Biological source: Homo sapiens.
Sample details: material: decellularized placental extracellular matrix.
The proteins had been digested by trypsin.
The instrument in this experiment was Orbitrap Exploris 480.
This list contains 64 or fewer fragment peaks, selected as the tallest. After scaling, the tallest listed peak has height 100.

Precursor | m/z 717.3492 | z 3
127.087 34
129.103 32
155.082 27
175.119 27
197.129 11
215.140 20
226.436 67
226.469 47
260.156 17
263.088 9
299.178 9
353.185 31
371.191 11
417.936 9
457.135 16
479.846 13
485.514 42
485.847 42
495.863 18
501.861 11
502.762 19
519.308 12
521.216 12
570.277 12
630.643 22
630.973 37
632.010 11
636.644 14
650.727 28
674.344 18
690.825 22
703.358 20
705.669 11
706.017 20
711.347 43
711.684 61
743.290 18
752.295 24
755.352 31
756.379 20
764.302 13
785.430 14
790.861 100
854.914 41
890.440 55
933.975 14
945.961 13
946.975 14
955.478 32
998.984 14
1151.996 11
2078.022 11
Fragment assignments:
y1 +R: 175.119
y4 +TSR: 519.308
y4++: 260.156
y6++ +AD: 353.185
y9++ +EAV: 502.762
y13++: 690.825
y14++ +E: 755.352
y15++ +A: 790.861
y16++ +K: 854.914
y17++ +A: 890.440
y18+++ +Q: 636.644
b3 +ELQ: 371.191
y18-NH3++: 945.961
a2: 215.140
p-H2O+++: 711.347
p-NH3+++: 711.684
Ranked matches:
* ELQAKAESSSDEAVADTSRR, probability 0.90
Chemical formula: C85H144N28O37
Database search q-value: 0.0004
Source protein: Laminin subunit alpha-4 (LAMA4, Q16363)
Position in protein: 678-697
Neutral mass: 2149.026 Da
Residues the ladder does not order: E1-L2, S8-D11, E12-V14, A15-D16, T17-R19